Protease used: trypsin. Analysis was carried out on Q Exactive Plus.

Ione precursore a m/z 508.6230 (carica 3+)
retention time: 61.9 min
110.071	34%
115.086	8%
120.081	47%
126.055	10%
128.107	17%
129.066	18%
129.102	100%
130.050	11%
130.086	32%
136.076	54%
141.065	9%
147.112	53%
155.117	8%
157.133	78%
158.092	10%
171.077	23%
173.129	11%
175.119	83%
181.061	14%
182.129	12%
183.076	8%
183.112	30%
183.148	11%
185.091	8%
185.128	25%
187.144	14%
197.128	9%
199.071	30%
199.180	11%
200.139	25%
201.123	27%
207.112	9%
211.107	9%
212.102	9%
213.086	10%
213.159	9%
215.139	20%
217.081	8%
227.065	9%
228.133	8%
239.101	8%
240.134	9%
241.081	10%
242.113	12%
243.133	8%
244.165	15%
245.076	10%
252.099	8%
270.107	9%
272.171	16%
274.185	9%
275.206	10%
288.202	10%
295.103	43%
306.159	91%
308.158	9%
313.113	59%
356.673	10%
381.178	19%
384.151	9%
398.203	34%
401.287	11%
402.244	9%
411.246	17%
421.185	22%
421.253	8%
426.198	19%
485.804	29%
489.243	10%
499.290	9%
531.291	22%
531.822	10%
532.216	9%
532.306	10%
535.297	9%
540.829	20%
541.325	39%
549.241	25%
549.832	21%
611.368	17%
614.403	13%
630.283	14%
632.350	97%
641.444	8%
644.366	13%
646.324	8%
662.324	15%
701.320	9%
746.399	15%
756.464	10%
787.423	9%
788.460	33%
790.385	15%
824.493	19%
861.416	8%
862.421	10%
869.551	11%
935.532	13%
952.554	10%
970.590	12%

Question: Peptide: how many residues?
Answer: Residue count: 13.

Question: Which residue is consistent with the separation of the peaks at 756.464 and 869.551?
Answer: It works out to 113.087, which fits leucine or isoleucine (L/I) (residue mass 113.084).

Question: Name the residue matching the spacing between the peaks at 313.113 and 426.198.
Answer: The residue matching the gap of 113.085 is leucine or isoleucine (L/I), residue mass 113.084.

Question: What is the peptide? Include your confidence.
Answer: (-17.03)-QSNIQTLDRPIKK (0.99)

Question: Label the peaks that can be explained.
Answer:
- 129.102: y1-H2O
- 313.113: b3
- 147.112: y1
- 295.103: b3-H2O
- 541.325: y9-NH3++
- 398.203: a4
- 130.086: y1-NH3
- 199.071: b2
- 485.804: y8++
- 171.077: a2
- 549.832: y9++
- 540.829: y9-H2O++
- 426.198: b4
- 181.061: b2-H2O
- 869.551: y7
- 756.464: y6
- 275.206: y2
- 641.444: y5

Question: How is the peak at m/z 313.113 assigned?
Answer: Ion: b3. m/z: 313.113. Corresponds to the first 3 residues (QSN), charge 1+.